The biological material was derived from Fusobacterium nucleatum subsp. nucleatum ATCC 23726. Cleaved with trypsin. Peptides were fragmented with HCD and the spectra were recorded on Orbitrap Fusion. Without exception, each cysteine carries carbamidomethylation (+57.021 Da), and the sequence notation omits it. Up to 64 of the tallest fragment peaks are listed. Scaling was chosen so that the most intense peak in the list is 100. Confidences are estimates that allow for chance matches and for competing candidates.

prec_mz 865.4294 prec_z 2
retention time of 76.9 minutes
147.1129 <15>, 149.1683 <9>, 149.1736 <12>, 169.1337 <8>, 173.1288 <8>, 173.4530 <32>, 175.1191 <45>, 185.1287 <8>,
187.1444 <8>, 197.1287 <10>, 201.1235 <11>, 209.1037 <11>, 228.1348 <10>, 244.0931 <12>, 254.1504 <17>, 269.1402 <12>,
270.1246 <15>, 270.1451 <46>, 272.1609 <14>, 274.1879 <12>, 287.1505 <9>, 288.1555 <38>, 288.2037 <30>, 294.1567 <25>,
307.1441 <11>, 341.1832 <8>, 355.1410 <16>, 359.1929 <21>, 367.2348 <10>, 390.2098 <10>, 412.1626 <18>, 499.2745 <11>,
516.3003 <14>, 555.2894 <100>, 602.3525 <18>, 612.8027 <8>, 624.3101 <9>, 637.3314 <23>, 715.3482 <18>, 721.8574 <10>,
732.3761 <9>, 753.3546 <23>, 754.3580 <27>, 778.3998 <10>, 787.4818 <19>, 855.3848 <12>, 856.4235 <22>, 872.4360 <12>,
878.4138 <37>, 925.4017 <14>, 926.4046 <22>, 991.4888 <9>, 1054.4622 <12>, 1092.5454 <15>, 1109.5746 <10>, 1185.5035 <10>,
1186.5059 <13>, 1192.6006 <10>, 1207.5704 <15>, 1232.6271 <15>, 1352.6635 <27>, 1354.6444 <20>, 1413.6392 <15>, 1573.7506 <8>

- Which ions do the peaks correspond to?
  175.1191 [y1 +R]; 516.3003 [y4 +GQR]; 732.3761 [y6 +SE]; 1109.5746 [y9 +TIY]; 555.2894 [y9^2+]; 612.8027 [y10^2+ +D]; 721.8574 [y12^2+ +AF]; 778.3998 [y13^2+ +L]; 288.1555 [b3 +SSL]; 359.1929 [b4 +A]; 499.2745 [y4-NH3]; 715.3482 [y6-NH3]; 878.4138 [y7-NH3]; 991.4888 [y8-NH3]; 1092.5454 [y9-NH3]; 1207.5704 [y10-NH3]; 1354.6444 [y11-NH3]; 270.1451 [b3-H2O]; 341.1832 [b4-H2O]; 856.4235 [parent-H2O^2+]; 173.1288 [int SL-CO]; 185.1287 [int LA]; 201.1235 [int SL]; 254.1504 [int SLA-H2O]; 272.1609 [int SLA]

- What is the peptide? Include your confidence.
  SSLAFDTIYSEGQRR
Estimated confidence: firm, 99%